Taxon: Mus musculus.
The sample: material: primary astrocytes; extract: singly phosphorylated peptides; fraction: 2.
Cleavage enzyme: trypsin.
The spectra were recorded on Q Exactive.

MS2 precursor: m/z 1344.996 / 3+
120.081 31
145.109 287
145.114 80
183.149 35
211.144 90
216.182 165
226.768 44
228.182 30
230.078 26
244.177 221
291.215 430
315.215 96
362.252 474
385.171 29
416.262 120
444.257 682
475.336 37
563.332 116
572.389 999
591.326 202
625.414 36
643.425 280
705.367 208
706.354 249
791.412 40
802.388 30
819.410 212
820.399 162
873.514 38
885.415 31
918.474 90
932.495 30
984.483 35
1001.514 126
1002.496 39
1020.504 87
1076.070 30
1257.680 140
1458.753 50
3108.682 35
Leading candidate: (+144.10)-VAEFNNVTPLSEEEVTSVK(+144.10)DMS(+79.97)PSAETEAPLAK(+144.10) via the M+1 peak
Chance of being right: 45%
Other candidates: (+144.10)-VAEFNNVT(+79.97)PLSEEEVTSVK(+144.10)DMSPSAETEAPLAK(+144.10) via the M+1 peak (25%); (+144.10)-VAEFNNVTPLS(+79.97)EEEVTSVK(+144.10)DMSPSAETEAPLAK(+144.10) via the M+1 peak (5%); (+144.10)-VAEFNNVTPLSEEEVTS(+79.97)VK(+144.10)DMSPSAETEAPLAK(+144.10) via the M+1 peak (5%); anything else (20%)
Organism: Mus musculus
Precursor neutral mass: 4031.966 Da (M+1 peak)
Assignments, assuming the first: 572.389 y4 | 444.257 b3 | 362.252 y2 | 291.215 y1 | 145.109 intact tag | 643.425 y5 | 244.177 b1 | 819.410 b6 | 705.367 b5 | 591.326 b4 | 216.182 a1 | 1257.680 y11 | 1001.514 b8-H2O | 416.262 a3 | 563.332 a4 | 315.215 b2 | 918.474 b7 | 211.144 int PL | 791.412 a6 | 1002.496 b8-NH3 | 873.514 y7 | 475.336 y3 | 183.149 int PL-CO | 120.081 Imm-F | 802.388 b6-NH3 | 385.171 int PSAE